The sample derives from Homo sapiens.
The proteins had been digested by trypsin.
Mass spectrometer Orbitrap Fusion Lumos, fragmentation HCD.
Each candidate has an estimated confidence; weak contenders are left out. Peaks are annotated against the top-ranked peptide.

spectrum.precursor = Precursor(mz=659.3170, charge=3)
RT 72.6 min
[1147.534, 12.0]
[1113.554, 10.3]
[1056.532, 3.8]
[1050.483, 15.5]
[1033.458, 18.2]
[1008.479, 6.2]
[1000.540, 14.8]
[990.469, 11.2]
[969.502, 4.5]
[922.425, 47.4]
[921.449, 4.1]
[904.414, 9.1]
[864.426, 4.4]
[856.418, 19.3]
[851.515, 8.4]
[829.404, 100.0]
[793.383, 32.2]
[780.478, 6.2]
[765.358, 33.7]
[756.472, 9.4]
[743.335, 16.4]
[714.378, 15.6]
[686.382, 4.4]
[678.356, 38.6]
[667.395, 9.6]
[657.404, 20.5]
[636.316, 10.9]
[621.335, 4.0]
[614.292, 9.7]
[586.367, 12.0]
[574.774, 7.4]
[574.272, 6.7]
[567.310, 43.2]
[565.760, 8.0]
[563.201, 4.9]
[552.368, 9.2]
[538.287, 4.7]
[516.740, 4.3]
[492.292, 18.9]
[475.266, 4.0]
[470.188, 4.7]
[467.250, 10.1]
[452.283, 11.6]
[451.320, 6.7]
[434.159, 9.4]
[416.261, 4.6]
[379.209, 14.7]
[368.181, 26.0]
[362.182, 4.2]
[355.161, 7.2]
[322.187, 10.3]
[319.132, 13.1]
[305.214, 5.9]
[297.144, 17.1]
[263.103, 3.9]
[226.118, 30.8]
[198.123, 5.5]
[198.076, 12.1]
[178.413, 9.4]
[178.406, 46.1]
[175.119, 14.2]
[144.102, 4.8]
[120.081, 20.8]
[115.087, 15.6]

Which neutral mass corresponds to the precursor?
With 1.00728 as the proton mass, (m/z − 1.00728) × 3 = 1974.929 Da.

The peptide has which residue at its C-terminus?
Arginine, i.e. R.

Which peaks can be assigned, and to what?
y1 +R (175.12); y2 +F (322.19); y3 +G (379.21); y4 +L (492.29); y5 +E (621.34); y6 +G (678.36); y7 +D (793.38); y8 +E (922.43); y9 +Q (1050.48); y10 +P (1147.53); y10^2 (574.27); b1 +(+304.21)-F (452.28); b2 +D (567.31); b3 +F (714.38); b4 +D (829.40); y3-NH3 (362.18); y4-NH3 (475.27); y8-H2O (904.41); y9-NH3 (1033.46); y9-H2O^2 (516.74); y10-NH3^2 (565.76); a3 (686.38); int. PQ-CO (198.12); int. PQ (226.12); int. DF (263.10); int. PQE (355.16); int. DPQE (470.19); Imm-F (120.08); intact tag (305.21); y10^2 isotope (574.77)

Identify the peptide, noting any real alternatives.
(+304.21)-FDFDPQEDGELGFR - 99%

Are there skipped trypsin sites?
Missed cleavages: none.

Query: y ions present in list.
y1, y2, y3, y4, y5, y6, y7, y8, y9 and y10.